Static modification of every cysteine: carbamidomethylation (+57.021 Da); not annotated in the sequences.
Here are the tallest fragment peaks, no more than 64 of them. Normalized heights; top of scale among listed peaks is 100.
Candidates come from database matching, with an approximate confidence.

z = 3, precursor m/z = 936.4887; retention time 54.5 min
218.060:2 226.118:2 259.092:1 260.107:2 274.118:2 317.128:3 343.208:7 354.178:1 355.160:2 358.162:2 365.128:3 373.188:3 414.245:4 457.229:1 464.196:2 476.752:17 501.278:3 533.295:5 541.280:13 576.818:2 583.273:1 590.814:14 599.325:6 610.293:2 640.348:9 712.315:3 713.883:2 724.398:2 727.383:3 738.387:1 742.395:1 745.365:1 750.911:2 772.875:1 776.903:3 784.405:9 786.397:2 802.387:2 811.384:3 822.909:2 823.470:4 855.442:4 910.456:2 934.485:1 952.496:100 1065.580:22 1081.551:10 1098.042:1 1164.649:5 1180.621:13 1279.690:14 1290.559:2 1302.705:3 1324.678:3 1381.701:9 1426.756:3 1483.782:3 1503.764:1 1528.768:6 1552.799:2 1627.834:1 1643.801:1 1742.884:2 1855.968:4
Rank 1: AGLKPEQVEEVVFGCVLPAGQGQAPAR
Match confidence: near certain
Molecular formula: C123H199N35O38S
Backbone bonds with an ion: 16 of 26
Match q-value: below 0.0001
Taxon: Cupriavidus necator
Order not shown by the fragments: A1-Q7, G22-Q23, P25-R27
Fragment matches: 218.060 = int GC, 226.118 = int PAG, 259.092 = int EE, 260.107 = int CV, 317.128 = int GCV, 343.208 = y3, 354.178 = int PAGQ, 355.160 = int PEQ, 358.162 = int VEE, 365.128 = int FGC, 373.188 = int CVL, 414.245 = y4, 457.229 = int VEEV, 464.196 = int VFGC, 533.295 = y11^2, 541.280 = b10^2, 583.273 = int PEQVE, 590.814 = b11^2, 599.325 = y6, 640.348 = b12^2, 712.315 = int PEQVEE, 713.883 = b13^2, 724.398 = b7, 727.383 = y7, 742.395 = b14^2, 784.405 = y8, 823.470 = b8, 855.442 = y9, 1065.580 = y11, 1081.551 = b10, 1098.042 = y21-17^2, 1164.649 = y12, 1180.621 = b11, 1279.690 = b12, 1324.678 = y13, 1381.701 = y14, 1426.756 = b13, 1483.782 = b14, 1528.768 = y15, 1627.834 = y16, 1643.801 = b15, 1742.884 = b16, 1855.968 = b17

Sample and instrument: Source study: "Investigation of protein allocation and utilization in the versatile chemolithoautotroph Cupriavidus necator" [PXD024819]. The biological source of the sample is Cupriavidus necator H16. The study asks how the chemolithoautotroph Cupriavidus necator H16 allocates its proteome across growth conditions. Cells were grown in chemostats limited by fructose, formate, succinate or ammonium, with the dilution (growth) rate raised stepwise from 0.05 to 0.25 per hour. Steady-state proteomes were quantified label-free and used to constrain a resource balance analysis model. Sample conditions: strain: H16 (DSM 428); genome: GCA_000009285.2; material: whole cells; setting: chemostat steady state; medium: minimal medium, ammonium limitation (fructose carbon source); dilution rate: 0.20 per hour. Digestion was done with trypsin. Which instrument and fragmentation? Q Exactive HF and HCD.